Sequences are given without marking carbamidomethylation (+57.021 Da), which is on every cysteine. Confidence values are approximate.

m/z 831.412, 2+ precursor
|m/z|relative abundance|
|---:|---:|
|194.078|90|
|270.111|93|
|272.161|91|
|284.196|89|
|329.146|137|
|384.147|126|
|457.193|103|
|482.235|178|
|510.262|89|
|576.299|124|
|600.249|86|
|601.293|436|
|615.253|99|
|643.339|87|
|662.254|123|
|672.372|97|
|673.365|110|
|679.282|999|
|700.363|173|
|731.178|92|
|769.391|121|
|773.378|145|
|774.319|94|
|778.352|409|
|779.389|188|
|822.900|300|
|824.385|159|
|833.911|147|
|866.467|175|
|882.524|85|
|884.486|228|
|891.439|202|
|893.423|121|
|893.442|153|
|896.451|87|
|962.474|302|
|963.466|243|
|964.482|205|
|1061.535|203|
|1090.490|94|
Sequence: VQSGQTVALVGNSGCGK, probability 90%
Calculated monoisotopic mass: 1660.8203 Da
Share of listed intensity explained: 59%
Cleavages seen: 5 of 16
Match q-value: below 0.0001
Source protein: ATP-dependent translocase ABCB1 (ABCB1, P08183)
Precursor neutral mass: 1660.809 Da
Fragment annotation:
y7+	679.282
y8+	778.352
y9+	891.439
y10+	962.474
y11+	1061.535
b6+	601.293
b7+	700.363
b9+	884.486
y7-NH3+	662.254
y16-NH3++	773.378
b5-H2O+	482.235
b9-H2O+	866.467
a7+	672.372
p-NH3++	822.900
int. TVA	272.161
int. VAL	284.196

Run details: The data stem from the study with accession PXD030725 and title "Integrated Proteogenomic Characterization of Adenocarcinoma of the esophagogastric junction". The sample analysed here came from Homo sapiens. Experimental condition: material: esophagogastric junction tissue. Cleavage enzyme: trypsin. Acquired on autoflex.